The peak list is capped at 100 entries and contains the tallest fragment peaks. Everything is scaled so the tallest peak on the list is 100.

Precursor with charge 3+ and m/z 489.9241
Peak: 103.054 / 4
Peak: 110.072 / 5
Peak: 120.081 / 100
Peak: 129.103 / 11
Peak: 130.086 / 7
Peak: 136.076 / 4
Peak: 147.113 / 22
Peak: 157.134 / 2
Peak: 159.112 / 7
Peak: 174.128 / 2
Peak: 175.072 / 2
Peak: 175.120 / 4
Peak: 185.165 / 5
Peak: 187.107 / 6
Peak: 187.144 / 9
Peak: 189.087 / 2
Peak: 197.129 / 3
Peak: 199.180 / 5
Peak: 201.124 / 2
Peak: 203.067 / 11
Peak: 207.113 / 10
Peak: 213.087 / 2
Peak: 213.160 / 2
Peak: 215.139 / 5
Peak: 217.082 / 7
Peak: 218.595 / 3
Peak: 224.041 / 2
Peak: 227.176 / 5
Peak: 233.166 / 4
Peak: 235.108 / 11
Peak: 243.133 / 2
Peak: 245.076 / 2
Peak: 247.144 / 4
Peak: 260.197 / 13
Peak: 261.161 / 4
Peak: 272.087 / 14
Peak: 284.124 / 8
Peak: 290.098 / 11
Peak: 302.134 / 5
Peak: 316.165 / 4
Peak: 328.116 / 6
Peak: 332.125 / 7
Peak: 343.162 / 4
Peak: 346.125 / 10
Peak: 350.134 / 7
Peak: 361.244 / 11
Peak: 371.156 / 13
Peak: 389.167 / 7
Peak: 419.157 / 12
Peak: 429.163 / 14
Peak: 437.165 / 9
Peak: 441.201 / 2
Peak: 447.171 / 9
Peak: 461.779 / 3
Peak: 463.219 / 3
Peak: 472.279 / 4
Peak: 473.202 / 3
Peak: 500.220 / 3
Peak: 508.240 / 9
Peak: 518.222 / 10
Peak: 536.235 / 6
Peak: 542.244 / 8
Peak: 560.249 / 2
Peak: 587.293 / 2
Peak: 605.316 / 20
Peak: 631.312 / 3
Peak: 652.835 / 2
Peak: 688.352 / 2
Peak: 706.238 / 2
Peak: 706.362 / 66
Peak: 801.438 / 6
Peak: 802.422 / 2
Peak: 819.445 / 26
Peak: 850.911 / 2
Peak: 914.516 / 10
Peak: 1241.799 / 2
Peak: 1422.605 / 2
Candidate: FSDSVLLTDETIK (0.99)
Mods: none | Calculated mass: 1466.7504 Da | Precursor error: +0.0 ppm | Matched intensity: 82% | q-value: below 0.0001 | Observed mass: 1466.750 Da | Order taken from the database: F1-S2, D9-E10
Labelled peaks:
- 147.113: y1 +K
- 260.197: y2 +I
- 361.244: y3 +T
- 605.316: y5 +DE
- 706.362: y6 +T
- 819.445: y7 +L
- 235.108: b2 +FS
- 350.134: b3 +D
- 437.165: b4 +S
- 536.235: b5 +V
- 129.103: y1-H2O
- 130.086: y1-NH3
- 472.279: y4-H2O
- 688.352: y6-H2O
- 801.438: y7-H2O
- 802.422: y7-NH3
- 914.516: y8-H2O
- 332.125: b3-H2O
- 419.157: b4-H2O
- 518.222: b5-H2O
- 631.312: b6-H2O
- 207.113: a2
- 508.240: a5
- 159.112: int(SV-CO)
- 175.072: int(SD-CO)
- 185.165: int(VL-CO)
- 187.107: int(SV)
- 187.144: int(LT-CO)
- 189.087: int(TD-CO)
- 197.129: int(LT-H2O)
- 199.180: int(LL-CO)
- 203.067: int(SD)
- 213.160: int(VL)
- 215.139: int(LT)
- 217.082: int(TD)
- 227.176: int(LL)
- 245.076: int(DE)
- 272.087: int(SDS-H2O)
- 284.124: int(DSV-H2O)
- 290.098: int(SDS)
- 302.134: int(DSV)
- 328.116: int(TDE-H2O)
- 346.125: int(TDE)
- 389.167: int(SDSV)
- 447.171: int(TDET)
- 120.081: immonium F

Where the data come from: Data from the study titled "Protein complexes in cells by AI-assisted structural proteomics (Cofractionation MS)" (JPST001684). Organism: Bacillus subtilis subsp. subtilis str. 168. Protease used: trypsin. Instrument | Q Exactive.